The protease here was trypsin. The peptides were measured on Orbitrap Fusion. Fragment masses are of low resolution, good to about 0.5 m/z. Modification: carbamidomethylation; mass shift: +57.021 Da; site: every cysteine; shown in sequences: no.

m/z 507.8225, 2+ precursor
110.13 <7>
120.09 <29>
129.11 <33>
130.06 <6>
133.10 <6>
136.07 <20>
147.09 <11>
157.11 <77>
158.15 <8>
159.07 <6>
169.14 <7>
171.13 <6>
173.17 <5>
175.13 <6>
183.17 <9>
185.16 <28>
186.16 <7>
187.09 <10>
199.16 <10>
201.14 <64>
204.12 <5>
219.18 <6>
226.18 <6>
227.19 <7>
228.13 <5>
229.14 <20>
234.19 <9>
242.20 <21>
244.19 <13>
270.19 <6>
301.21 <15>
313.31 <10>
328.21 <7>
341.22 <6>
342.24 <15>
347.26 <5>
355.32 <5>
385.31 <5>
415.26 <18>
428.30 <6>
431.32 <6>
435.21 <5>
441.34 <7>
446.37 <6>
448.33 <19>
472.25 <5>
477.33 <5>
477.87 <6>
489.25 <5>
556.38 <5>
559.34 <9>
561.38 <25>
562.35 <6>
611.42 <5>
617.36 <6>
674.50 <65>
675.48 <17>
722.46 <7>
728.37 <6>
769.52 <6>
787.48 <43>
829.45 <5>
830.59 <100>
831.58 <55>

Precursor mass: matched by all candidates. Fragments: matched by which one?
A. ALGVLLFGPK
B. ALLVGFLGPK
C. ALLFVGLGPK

It's A: ALGVLLFGPK. How many b and y ions does each candidate match? 12 for A, 8 for B and 7 for C.

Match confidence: high
Fragment ions: 830.59 [y8], 157.11 [a2], 674.50 [y6], 831.58 [y8 iso1], 129.11 [y1-18], 120.09 [imm F], 185.16 [b2], 561.38 [y5], 242.20 [b3], 448.33 [y4], 675.48 [y6 iso1], 301.21 [y3], 244.19 [y2], 147.09 [y1], 313.31 [a4], 227.19 [y2-17], 341.22 [b4], 226.18 [y2-18], 562.35 [y5 iso1], 431.32 [y4-17]